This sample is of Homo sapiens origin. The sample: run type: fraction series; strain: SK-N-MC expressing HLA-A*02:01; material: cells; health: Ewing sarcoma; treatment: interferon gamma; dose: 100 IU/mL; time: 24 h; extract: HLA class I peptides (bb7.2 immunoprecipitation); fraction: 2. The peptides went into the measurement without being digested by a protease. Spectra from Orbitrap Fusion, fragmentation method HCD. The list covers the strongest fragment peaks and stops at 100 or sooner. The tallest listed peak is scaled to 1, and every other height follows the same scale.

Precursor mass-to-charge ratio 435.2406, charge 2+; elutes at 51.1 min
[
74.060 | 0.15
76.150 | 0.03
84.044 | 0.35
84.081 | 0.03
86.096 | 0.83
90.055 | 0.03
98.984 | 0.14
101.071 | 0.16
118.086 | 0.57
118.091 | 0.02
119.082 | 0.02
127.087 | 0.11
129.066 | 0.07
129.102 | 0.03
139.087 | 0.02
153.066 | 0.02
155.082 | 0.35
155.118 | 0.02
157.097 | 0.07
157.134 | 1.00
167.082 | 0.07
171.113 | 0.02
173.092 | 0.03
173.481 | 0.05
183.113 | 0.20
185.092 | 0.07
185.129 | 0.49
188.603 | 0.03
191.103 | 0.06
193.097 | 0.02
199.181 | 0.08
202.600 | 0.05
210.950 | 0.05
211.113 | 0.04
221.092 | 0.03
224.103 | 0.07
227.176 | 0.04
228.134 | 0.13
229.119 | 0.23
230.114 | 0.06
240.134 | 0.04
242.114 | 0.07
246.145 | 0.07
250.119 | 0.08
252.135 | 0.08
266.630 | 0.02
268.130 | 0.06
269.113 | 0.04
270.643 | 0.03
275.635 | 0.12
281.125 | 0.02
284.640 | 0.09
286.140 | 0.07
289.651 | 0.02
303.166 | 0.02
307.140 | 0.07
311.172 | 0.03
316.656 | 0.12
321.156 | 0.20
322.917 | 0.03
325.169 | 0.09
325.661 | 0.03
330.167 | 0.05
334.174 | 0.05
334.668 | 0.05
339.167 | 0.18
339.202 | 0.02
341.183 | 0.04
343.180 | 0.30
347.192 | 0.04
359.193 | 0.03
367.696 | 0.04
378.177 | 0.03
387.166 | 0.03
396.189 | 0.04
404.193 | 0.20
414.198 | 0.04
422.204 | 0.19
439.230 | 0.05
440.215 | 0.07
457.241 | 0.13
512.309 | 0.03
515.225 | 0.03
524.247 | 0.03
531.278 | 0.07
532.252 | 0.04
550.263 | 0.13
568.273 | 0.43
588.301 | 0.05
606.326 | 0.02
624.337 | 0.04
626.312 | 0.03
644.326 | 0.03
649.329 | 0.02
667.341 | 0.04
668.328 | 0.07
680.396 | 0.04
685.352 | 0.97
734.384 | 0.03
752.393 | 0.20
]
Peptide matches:
#1 ALPGPSTQV	0.99
Monoisotopic mass: 868.4654 Da; Error: +1.4 ppm; Intensity explained: 66%; Bond coverage: 6 of 8; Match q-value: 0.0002; Protein: E3 ubiquitin-protein ligase MYCBP2 (MYCBP2, O75592); Organism: Homo sapiens; Observed mass: 868.467 Da
Matched peaks:
mz,ion
157.134,a2
685.352,y7
86.096,immonium L/I
118.086,y1
185.129,b2
568.273,int. PGPSTQ
84.044,immonium Q-17
155.082,int. PG
229.119,y2-17
752.393,b8
339.167,int. PGPS
101.071,immonium Q
74.060,immonium T
228.134,y2-18
127.087,int. PG-28
252.135,int. PGP
531.278,y5
440.215,int. PGPST
224.103,int. GPS-18
286.140,int. PST
185.092,int. PS
668.328,y7-17
242.114,int. GPS
246.145,y2
167.082,int. PS-18
157.097,int. PS-28
268.130,int. PST-18
230.114,int. TQ
330.167,y3-17
588.301,y6
624.337,b7
667.341,y7-18
347.192,y3
414.198,int. PSTQ
734.384,b8-18
339.202,b4
606.326,b7-18